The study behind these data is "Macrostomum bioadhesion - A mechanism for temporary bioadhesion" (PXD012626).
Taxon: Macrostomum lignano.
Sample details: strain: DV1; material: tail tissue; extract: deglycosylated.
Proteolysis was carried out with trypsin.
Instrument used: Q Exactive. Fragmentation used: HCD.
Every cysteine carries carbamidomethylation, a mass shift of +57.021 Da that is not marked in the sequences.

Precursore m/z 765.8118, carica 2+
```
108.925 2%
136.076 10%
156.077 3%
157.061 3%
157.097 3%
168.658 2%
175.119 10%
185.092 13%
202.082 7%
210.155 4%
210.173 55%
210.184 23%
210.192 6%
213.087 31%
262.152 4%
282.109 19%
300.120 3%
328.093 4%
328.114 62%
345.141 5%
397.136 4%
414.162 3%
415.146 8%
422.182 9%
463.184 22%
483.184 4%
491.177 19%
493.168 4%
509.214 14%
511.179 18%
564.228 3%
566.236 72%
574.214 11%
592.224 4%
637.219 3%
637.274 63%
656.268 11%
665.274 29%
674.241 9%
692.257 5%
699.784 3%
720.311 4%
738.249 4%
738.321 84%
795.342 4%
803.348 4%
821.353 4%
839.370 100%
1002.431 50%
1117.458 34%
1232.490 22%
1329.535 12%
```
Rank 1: GGSPDDYTTAGSCSR
Conf.: secure
Mods: only the fixed ones | Chemical formula: C59H91N19O27S | Monoisotopic mass: 1529.6053 Da | Cleavages seen: 12 of 14 | Residues whose order the peaks leave open: G1-S3
Fragment assignments: 136.076 Imm-Y; 157.097 SP-CO internal; 175.119 y1+; 185.092 SP internal; 202.082 b3+; 213.087 PD internal; 262.152 y2+; 282.109 SPD-H2O internal; 300.120 SPD internal; 328.114 PDD internal; 414.162 b5+; 415.146 SPDD internal; 422.182 y3+; 491.177 PDDY internal; 509.214 y4+; 511.179 b6-H2O+; 566.236 y5+; 592.224 PDDYT internal; 637.274 y6+; 656.268 y12-H2O++; 665.274 y12++; 674.241 b7-H2O+; 692.257 b7+; 699.784 y13-H2O++; 720.311 y7-H2O+; 738.321 y7+; 821.353 y8-H2O+; 839.370 y8+; 1002.431 y9+; 1117.458 y10+; 1232.490 y11+; 1329.535 y12+